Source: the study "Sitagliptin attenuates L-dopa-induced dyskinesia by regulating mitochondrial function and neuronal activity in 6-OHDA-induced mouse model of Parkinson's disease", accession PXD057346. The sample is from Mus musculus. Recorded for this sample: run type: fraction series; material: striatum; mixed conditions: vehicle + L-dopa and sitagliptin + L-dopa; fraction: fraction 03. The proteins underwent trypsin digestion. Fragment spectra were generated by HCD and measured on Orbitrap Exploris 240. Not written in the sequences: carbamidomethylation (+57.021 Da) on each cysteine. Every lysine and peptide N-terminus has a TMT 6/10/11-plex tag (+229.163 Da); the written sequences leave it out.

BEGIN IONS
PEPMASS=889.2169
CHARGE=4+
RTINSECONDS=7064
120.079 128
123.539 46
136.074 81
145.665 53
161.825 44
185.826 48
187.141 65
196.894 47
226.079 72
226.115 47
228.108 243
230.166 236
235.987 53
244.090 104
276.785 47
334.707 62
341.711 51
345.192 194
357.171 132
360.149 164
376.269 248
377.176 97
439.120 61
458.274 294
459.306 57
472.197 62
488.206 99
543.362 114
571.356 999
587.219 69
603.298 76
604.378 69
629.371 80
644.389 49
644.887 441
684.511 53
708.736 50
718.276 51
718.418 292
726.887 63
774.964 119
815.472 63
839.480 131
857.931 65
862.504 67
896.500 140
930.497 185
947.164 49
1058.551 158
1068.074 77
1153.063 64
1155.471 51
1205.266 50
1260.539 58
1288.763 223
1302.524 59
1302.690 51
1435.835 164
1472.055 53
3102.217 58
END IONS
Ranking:
  N(+0.98)IIPFDQM(+15.99)TIDDLNEIFPETKLDK - near certain, 99%
Modified residues: deamidation on N1 and oxidation on M8; Chemical formula: C152[13C]12H260N31[15N]3O50S; Calculated mass: 3552.8882 Da; Error: -14.0 ppm; Intensity explained: 69%; Bond coverage: 14 of 23; Protein: ATP synthase peripheral stalk subunit d, mitochondrial (Atp5pd, Q9DCX2); Protein positions: 124-147; Organism: Mus musculus; Measured neutral mass: 3552.838 Da
What each peak is: 376.27 is y(1) | 604.38 is y(3) | 1288.76 is y(7) | 644.89 is y(7) 2+ | 1435.84 is y(8) | 718.42 is y(8) 2+ | 774.96 is y(9) 2+ | 839.48 is y(10) 2+ | 896.50 is y(11) 2+ | 1068.07 is y(14) 2+ | 345.19 is b(1) | 458.27 is b(2) | 571.36 is b(3) | 815.47 is b(5) | 930.50 is b(6) | 1058.55 is b(7) | 543.36 is a(3) | 244.09 is internal DQ | 357.17 is internal LNE | 360.15 is internal PFD | 459.31 is internal TK | 472.20 is internal DLNE | 488.21 is internal PFDQ | 120.08 is immonium F | 230.17 is intact tag